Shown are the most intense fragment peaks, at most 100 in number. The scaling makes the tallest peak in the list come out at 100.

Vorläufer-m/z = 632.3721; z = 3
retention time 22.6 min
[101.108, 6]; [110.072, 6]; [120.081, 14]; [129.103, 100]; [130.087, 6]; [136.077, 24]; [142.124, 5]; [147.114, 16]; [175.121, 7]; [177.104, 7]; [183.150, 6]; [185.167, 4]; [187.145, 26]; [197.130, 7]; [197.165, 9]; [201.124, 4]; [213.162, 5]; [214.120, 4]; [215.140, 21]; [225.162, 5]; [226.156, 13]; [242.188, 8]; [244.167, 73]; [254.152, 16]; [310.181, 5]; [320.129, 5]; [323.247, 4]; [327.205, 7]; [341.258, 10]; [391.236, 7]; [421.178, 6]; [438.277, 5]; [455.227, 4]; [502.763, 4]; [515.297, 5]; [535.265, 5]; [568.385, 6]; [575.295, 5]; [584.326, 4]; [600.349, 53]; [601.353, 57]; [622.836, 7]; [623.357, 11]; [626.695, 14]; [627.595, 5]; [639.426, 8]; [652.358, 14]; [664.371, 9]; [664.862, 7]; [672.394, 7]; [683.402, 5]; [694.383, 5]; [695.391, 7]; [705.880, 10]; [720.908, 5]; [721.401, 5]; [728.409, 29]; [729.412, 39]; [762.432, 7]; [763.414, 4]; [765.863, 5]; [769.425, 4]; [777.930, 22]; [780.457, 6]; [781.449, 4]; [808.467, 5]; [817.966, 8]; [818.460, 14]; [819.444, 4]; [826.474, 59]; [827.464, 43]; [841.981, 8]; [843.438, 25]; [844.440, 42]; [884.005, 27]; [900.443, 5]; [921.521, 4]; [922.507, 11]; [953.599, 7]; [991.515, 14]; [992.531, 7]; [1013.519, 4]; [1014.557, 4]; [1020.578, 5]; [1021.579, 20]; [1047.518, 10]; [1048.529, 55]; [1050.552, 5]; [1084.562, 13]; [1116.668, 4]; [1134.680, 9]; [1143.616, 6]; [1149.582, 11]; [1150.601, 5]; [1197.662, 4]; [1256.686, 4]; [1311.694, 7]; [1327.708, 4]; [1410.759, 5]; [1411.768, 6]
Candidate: KLVNIAIEAYKHRDPK (prob. 99%)
Mods: none
Elemental formula: C86H143N25O23
Calculated mass: 1894.0789 Da
Precursor mass error: +8.2 ppm
Cleavages seen: 12 of 15
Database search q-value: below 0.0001
Protein's organism: Acididesulfobacillus acetoxydans
Measured neutral mass: 1894.094 Da
Order taken from the database: I7-E8, A9-Y10, R13-D14
Assigned peaks:
101.11: a1
110.07: imm(H)
129.10: y1-H2O
130.09: y1-NH3
136.08: imm(Y)
147.11: y1
225.16: b2-NH3
226.16: y2-H2O
242.19: b2
244.17: y2
323.25: b3-H2O
327.21: LVN internal
341.26: b3
438.28: b4-NH3
515.30: y4
568.39: b5
626.70: parent-NH3+++
639.43: b6
652.36: y5
664.37: y11++
720.91: y12++
777.93: y13++
780.46: y6
817.97: b14-NH3++
818.46: y14-H2O++
826.47: b14++
827.46: y14++
884.01: y15++
1014.56: y8
1256.69: y10

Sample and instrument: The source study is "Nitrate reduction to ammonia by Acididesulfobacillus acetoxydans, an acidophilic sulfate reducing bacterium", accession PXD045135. Organism(s): Acididesulfobacillus acetoxydans. Sample details: strain: DSM 29876; material: cells; medium: anoxic basal medium with glycerol and yeast extract; time: mid-exponential phase; treatment: sulfate as electron acceptor (20 mM sulfate). Protease for the digest: trypsin. For these measurements the instrument was Orbitrap Exploris 480 and fragmentation was done by HCD.